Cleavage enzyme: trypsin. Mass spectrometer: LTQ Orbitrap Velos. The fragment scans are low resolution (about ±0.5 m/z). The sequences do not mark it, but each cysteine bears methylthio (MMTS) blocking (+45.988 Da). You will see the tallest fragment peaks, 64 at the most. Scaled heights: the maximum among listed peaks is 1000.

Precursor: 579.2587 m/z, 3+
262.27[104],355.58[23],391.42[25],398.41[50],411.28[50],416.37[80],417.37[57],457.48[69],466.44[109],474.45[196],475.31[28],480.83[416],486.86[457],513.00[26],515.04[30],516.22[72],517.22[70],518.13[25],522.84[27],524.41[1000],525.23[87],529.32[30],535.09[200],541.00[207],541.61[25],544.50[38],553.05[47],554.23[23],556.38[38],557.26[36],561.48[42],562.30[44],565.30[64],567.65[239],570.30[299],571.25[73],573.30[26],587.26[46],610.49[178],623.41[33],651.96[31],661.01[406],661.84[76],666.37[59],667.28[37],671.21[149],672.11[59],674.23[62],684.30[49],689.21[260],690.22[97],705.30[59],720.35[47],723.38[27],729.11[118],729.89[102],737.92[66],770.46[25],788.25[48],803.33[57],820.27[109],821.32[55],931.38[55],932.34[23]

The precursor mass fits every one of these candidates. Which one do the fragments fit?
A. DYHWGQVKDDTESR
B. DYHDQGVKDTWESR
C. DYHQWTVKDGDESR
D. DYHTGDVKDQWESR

D fits best.

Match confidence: 99%
Assigned peaks:
ion	m/z
y2	262.27
b3	416.37
y12-H2O+++	480.83
y12+++	486.86
y8++	524.41
y13+++	541.00
y10++	610.49
y11++	661.01
b6-H2O	671.21
b6-H2O iso1	672.11
b6	689.21
b6 iso1	690.22
y5	705.30
b12-H2O++ or y12++	729.11
b12++	737.92
b7	788.25
y6	820.27
y6 iso1	821.32